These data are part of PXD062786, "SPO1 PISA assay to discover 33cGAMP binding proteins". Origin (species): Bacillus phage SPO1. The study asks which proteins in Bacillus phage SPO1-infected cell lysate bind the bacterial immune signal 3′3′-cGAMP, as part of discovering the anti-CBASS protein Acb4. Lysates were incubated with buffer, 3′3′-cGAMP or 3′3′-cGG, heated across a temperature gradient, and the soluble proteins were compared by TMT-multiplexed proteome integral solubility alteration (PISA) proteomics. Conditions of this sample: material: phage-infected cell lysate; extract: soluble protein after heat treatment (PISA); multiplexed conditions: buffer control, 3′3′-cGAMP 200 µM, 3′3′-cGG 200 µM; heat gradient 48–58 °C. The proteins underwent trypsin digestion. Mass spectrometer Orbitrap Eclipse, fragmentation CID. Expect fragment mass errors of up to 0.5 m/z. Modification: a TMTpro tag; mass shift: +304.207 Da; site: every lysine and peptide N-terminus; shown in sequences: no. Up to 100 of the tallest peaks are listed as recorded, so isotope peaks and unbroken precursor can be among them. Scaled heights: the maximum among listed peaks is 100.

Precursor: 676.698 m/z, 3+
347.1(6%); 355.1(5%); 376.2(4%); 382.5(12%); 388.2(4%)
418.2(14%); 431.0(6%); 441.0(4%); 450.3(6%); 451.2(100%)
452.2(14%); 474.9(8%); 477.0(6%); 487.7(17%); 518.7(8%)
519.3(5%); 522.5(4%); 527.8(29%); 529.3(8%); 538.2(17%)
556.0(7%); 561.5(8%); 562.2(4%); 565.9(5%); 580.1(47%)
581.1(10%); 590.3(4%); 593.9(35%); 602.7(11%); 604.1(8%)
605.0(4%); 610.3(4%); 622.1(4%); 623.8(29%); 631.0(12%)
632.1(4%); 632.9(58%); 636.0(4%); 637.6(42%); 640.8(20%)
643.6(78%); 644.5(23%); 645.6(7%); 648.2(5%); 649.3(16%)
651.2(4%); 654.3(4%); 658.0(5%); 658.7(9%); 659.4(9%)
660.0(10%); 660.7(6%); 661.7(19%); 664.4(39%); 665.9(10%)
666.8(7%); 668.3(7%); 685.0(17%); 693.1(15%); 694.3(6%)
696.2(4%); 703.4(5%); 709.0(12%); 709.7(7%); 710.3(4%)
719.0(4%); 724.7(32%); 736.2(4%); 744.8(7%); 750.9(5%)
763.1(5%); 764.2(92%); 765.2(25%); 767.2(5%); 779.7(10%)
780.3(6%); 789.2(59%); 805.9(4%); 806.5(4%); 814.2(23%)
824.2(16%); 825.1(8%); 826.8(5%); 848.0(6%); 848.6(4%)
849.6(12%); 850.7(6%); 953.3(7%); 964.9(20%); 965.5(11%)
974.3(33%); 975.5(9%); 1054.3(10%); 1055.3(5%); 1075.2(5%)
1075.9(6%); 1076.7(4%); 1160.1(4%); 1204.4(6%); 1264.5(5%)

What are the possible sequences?
IM[Oxidation]GAAPITEDEEK
Conf.: 0.99

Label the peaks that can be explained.
y1 +K (451.2) | y2 +E (580.1) | y3 +E (709.0) | y4 +D (824.2) | y5 +E (953.3) | y6 +T (1054.3) | y6^2 (527.8) | y8 +PI (1264.5) | y8^2 (632.9) | y9^2 +A (668.3) | y12^2 +M[Oxidation]GA (805.9) | b1 +I (418.2) | b3 +M[Oxidation]G (622.1) | b4 +A (693.1) | b5 +A (764.2) | b7 +PI (974.3) | b7^2 (487.7) | b8 +T (1075.2) | b8^2 (538.2) | b9 +E (1204.4) | b9^2 (602.7) | b11^2 +DE (724.7) | b12^2 +E (789.2) | y8-H2O^2 (623.8) | b3-H2O (604.1) | b8-H2O^2 (529.3) | a3 or b9-H2O^2 (593.9) | y1 iso1 (452.2) | y2 iso1 (581.1) | b3-H2O iso1 (605.0) | b5 iso1 (765.2) | y4 iso1 (825.1) | b7 iso1 (975.5) | y6 iso1 (1055.3)